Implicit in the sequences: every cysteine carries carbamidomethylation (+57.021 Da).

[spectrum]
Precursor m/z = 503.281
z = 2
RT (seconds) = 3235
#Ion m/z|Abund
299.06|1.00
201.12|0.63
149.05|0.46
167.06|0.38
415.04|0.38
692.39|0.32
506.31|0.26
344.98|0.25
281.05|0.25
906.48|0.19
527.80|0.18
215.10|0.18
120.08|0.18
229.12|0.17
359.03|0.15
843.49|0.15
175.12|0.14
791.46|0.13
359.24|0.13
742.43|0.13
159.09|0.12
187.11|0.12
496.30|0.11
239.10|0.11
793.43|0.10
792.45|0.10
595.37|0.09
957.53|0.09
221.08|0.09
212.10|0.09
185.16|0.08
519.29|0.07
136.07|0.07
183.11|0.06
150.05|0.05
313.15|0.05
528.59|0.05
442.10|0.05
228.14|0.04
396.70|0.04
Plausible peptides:
* VDVWFALR: near certain
Modifications: none; Formula: C49H72N12O11; Explained intensity: 24%; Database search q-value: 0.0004; Neutral mass: 1004.547 Da
Annotation:
- 175.12: y1
- 359.24: y3
- 506.31: y4
- 692.39: y5
- 791.46: y6
- 906.48: y7
- 215.10: b2
- 187.11: a2
- 120.08: imm F
- 159.09: imm W

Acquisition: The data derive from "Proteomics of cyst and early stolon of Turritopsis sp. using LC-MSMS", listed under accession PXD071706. Protease used: trypsin. Instrument used: LTQ Orbitrap. Fragmentation used: HCD.